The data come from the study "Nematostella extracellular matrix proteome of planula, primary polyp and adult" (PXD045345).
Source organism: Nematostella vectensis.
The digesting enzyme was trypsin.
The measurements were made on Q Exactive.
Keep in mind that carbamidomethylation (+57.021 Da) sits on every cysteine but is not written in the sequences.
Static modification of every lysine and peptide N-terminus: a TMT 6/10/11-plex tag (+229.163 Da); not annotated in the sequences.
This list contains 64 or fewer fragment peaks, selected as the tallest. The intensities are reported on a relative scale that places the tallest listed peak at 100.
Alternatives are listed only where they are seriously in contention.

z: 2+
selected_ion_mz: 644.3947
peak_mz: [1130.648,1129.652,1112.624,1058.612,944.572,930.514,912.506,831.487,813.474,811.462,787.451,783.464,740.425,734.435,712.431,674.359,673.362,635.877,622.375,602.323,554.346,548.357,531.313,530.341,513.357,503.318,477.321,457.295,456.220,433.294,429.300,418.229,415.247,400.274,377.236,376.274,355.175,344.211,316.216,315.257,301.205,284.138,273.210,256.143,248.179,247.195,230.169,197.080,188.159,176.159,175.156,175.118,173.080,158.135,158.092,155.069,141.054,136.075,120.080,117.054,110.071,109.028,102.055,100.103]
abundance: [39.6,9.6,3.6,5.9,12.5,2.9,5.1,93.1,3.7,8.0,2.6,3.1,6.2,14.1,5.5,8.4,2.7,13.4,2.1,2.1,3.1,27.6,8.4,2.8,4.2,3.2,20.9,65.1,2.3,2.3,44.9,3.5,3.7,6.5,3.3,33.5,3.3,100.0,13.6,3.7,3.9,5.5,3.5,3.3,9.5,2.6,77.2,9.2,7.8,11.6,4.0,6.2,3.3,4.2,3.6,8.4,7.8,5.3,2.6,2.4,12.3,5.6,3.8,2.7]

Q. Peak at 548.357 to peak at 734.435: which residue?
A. The gap amounts to 186.078; the matching residue is tryptophan (W) at residue mass 186.079.

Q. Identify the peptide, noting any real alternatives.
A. NLPWATK, probability 99%

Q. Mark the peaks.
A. {"intact tag": 230.17, "PW-CO internal": 256.14, "PW internal": 284.14, "a1": 316.22, "b1": 344.21, "PWA internal": 355.18, "y1": 376.27, "a2": 429.30, "PWAT internal": 456.22, "b2": 457.30, "y2": 477.32, "y3": 548.36, "b3": 554.35, "precursor-NH3^2+": 635.88, "a4": 712.43, "y4": 734.44, "b4": 740.43, "a5": 783.46, "b5": 811.46, "y5-H2O": 813.47, "y5": 831.49, "b6": 912.51, "y6": 944.57}

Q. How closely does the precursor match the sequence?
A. Taking 644.3949 as the calculated m/z, the error equals -0.3 ppm.

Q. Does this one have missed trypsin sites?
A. Count: 0.